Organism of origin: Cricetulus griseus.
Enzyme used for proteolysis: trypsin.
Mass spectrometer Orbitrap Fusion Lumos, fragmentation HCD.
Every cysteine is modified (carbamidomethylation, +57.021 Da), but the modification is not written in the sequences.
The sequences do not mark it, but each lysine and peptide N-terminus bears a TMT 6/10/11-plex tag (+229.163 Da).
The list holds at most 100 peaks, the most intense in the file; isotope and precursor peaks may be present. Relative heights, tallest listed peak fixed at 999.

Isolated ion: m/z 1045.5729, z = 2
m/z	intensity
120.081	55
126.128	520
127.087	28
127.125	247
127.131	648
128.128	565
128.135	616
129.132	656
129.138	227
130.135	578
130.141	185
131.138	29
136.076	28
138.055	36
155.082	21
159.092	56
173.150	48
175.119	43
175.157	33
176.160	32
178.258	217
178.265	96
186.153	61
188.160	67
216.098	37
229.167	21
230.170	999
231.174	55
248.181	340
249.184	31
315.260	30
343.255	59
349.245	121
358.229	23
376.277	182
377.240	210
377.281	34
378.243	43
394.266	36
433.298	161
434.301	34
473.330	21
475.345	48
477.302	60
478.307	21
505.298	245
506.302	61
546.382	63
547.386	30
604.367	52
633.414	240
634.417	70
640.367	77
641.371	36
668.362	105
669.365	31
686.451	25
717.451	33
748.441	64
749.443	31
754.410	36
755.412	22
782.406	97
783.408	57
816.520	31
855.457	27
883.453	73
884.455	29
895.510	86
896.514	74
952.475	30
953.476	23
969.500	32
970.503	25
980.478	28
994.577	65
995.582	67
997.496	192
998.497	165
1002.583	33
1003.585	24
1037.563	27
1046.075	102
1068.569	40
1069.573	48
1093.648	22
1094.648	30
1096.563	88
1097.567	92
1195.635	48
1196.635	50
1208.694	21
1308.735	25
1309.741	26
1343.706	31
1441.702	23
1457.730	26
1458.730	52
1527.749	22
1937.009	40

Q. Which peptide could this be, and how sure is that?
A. FQYNTNVVFDSLGK
Confidence: very strong, 99%
Next best: none

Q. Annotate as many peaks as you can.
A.
m/z 120.08: imm F
m/z 126.13: tag reporter
m/z 127.13: tag reporter
m/z 127.13: tag reporter
m/z 128.13: tag reporter
m/z 128.14: tag reporter
m/z 129.13: tag reporter
m/z 129.14: tag reporter
m/z 130.14: tag reporter
m/z 130.14: tag reporter
m/z 131.14: tag reporter
m/z 136.08: imm Y
m/z 216.10: internal NT
m/z 230.17: cleaved tag
m/z 231.17: cleaved tag isotope
m/z 349.25: a(1)
m/z 376.28: y(1)
m/z 377.24: b(1)
m/z 377.28: y(1) isotope
m/z 378.24: b(1) isotope
m/z 433.30: y(2)
m/z 434.30: y(2) isotope
m/z 477.30: a(2)
m/z 478.31: a(2) isotope
m/z 505.30: b(2)
m/z 506.30: b(2) isotope
m/z 546.38: y(3)
m/z 547.39: y(3) isotope
m/z 633.41: y(4)
m/z 634.42: y(4) isotope
m/z 640.37: a(3)
m/z 641.37: a(3) isotope
m/z 668.36: b(3)
m/z 669.37: b(3) isotope
m/z 748.44: y(5)
m/z 749.44: y(5) isotope
m/z 754.41: a(4)
m/z 755.41: a(4) isotope
m/z 782.41: b(4)
m/z 783.41: b(4) isotope
m/z 855.46: a(5)
m/z 883.45: b(5)
m/z 884.46: b(5) isotope
m/z 895.51: y(6)
m/z 896.51: y(6) isotope
m/z 969.50: a(6)
m/z 970.50: a(6) isotope
m/z 980.48: b(6)-NH3
m/z 994.58: y(7)
m/z 995.58: y(7) isotope
m/z 997.50: b(6)
m/z 998.50: b(6) isotope
m/z 1068.57: a(7)
m/z 1069.57: a(7) isotope
m/z 1093.65: y(8)
m/z 1094.65: y(8) isotope
m/z 1096.56: b(7)
m/z 1097.57: b(7) isotope
m/z 1195.64: b(8)
m/z 1196.64: b(8) isotope
m/z 1308.74: y(10)
m/z 1309.74: y(10) isotope
m/z 1457.73: b(10)
m/z 1527.75: b(11)-NH3

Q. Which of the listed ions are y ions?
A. y1, y2, y3, y4, y5, y6, y7, y8 and y10.

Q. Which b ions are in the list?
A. b1, b2, b3, b4, b5, b6, b7, b8 and b10.

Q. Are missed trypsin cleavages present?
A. The peptide contains none.